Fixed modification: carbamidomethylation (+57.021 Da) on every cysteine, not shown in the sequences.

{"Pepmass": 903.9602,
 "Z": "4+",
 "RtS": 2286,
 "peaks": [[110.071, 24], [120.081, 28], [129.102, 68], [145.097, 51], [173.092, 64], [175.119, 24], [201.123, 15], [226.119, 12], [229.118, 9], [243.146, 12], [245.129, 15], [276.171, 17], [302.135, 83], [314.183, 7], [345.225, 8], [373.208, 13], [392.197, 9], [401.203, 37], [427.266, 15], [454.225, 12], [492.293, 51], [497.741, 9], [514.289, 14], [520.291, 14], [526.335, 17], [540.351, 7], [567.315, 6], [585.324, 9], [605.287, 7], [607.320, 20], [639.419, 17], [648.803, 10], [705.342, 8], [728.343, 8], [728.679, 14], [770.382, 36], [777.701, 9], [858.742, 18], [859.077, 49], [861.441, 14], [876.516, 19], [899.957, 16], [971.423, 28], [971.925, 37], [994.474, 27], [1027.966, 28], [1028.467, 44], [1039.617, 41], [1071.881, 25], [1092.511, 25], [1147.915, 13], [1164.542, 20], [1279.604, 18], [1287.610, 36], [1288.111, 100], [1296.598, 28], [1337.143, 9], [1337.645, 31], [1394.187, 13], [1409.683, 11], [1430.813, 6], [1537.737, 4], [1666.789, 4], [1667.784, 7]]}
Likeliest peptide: TAEVLANKIVPFFKLCDEQLSSQSHYDFGLR
Certainty: 0.99
Modifications: only the fixed ones | Chemical formula: C163H250N42O49S | Monoisotopic mass: 3611.8083 Da | Mass error: +1.0 ppm | Intensity explained: 78% | Bonds covered: 22 of 30 | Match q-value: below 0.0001 | Source protein: Cytoplasmic dynein 1 heavy chain 1 (DYNC1H1, Q14204) | Location: 2061-2091 | Organism: Homo sapiens | Measured neutral mass: 3611.812 Da | Residues the ladder does not order: T1-A2, N7-I9, P11-F13, C16-D17, S22-Q23, G29-L30
Peak labels: H immonium 110.071; F immonium 120.081; a2 145.097; b2 173.092; y1 175.119; internal-LS 201.123; internal-EV 229.118; internal-NK 243.146; internal-PF 245.129; internal-FK 276.171; b3 302.135; internal-ANK 314.183; y3 345.225; a4 373.208; internal-PFF 392.197; b4 401.203; internal-LANK 427.266; y7^2 454.225; y4 492.293; y8^2 497.741; b5 514.289; internal-PFFK 520.291; b6-H2O 567.315; b6 585.324; y10^2 605.287; y5 607.320; y11^2 648.803; y12^2 705.342; y18^3 728.343; y18^3+i 728.679; y6 770.382; y21^3 858.742; y21^3+i 859.077; y16^2 971.423; y16^2+i 971.925; y8 994.474; y17^2 1027.966; y17^2+i 1028.467; b10 1039.617; y21^2 1287.610; y21^2+i 1288.111; y11 1296.598; y22^2 1337.143; y12 1409.683; b13 1430.813; y13 1537.737; y14 1666.789; y14+i 1667.784

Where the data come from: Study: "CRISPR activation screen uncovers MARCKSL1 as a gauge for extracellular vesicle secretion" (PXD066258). The origin of the sample is Homo sapiens. Enzyme: trypsin. Fragmented using HCD.